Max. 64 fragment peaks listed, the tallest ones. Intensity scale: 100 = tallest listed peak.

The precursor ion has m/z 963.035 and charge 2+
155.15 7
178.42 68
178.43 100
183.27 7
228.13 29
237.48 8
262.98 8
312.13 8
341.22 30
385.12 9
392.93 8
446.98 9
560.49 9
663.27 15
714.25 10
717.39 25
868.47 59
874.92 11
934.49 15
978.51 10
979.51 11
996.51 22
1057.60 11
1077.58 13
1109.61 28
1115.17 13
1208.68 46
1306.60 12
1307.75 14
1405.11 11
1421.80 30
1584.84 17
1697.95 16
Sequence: VQLYNVVLQPHQNFLL
How sure: 0.99
Backbone bonds with an ion: 8 of 15 | Source protein: Bactericidal permeability-increasing protein (BPI, P17213) | Protein positions: 464-479 | Neutral mass: 1924.055 Da
Ions assigned:
155.15 7 ?
178.42 68 ?
178.43 100 ?
183.27 7 ?
228.13 29 b2
237.48 8 ?
262.98 8 ?
312.13 8 ?
341.22 30 b3
385.12 9 ?
392.93 8 ?
446.98 9 ?
560.49 9 ?
663.27 15 ?
714.25 10 ?
717.39 25 b6
868.47 59 y7
874.92 11 ?
934.49 15 ?
978.51 10 ?
979.51 11 y8-17
996.51 22 y8
1057.60 11 b9
1077.58 13 ?
1109.61 28 y9
1115.17 13 ?
1208.68 46 y10
1306.60 12 ?
1307.75 14 y11
1405.11 11 ?
1421.80 30 y12
1584.84 17 y13
1697.95 16 y14

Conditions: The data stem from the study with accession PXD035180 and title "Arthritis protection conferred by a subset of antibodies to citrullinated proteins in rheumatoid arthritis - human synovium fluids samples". Sample origin: Homo sapiens. The sample: material: synovial fluid, immunoprecipitated; clinical group: rheumatoid arthritis. Enzymatic digestion was performed using trypsin. Mass spectrometer: Orbitrap Fusion Lumos. Fragmentation method: HCD.